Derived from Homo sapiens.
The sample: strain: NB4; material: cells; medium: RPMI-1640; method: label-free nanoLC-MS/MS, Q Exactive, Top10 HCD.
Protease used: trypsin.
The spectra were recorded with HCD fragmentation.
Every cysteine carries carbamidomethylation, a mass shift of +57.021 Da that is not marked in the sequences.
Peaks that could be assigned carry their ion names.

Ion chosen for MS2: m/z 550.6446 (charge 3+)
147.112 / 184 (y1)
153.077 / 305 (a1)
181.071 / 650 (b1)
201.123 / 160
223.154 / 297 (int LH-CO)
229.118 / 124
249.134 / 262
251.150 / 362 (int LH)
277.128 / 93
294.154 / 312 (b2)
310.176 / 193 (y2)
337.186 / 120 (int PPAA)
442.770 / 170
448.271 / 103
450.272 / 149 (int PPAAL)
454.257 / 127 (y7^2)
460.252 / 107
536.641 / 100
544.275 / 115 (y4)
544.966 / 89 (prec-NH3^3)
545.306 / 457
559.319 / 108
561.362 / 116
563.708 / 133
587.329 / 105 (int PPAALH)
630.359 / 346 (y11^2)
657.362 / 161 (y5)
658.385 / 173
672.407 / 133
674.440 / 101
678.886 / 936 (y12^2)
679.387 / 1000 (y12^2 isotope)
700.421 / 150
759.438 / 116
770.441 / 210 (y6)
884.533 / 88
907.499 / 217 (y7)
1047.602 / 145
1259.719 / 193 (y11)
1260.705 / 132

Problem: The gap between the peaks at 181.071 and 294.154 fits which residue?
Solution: Spacing 113.083 -> leucine or isoleucine (L/I), residue mass 113.084.

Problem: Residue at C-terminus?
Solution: K, lysine.

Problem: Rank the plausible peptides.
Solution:
* [Carbamyl]-HLPPAALHLIAYYK (confidence 99%)

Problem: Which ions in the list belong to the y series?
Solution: y1, y2, y4, y5, y6, y7, y11 and y12.